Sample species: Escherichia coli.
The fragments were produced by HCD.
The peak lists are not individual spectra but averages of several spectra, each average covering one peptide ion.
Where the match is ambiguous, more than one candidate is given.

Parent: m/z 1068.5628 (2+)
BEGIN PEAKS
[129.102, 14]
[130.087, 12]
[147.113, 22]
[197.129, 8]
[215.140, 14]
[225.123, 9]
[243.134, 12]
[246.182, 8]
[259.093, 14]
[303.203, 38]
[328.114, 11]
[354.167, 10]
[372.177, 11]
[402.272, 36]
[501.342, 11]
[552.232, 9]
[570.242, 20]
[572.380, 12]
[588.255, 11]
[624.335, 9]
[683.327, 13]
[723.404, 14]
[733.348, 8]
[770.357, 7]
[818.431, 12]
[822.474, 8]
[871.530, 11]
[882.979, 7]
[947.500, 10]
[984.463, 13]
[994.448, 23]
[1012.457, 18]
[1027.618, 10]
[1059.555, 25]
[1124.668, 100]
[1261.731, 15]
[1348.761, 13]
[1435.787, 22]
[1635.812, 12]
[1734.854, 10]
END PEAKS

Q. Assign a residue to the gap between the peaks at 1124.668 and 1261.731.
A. Gap 137.063: histidine (H), residue mass 137.059.

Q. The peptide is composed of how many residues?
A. The peptide has 21 residues.

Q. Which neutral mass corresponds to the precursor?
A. 2135.111 Da, the result of (m/z minus 1.00728) times 2.

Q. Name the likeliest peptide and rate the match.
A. EIEESISSHPGVAEVAVVGVK
Certainty: 99%

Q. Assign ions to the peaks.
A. y1-H2O 129.102, y1-NH3 130.087, y1 147.113, a2 215.140, b2-H2O 225.123, b2 243.134, y2 246.182, int. EE 259.093, y3 303.203, b3-H2O 354.167, b3 372.177, y4 402.272, y5 501.342, b5-H2O 570.242, y6 572.380, b5 588.255, b6-H2O 683.327, b14++ 733.348, b7-H2O 770.357, y9 871.530, y18++ 882.979, y19++ 947.500, a9 984.463, b9-H2O 994.448, b9 1012.457, y11 1027.618, p-H2O++ 1059.555, y12 1124.668, y13 1261.731, y14 1348.761, y15 1435.787, b17 1734.854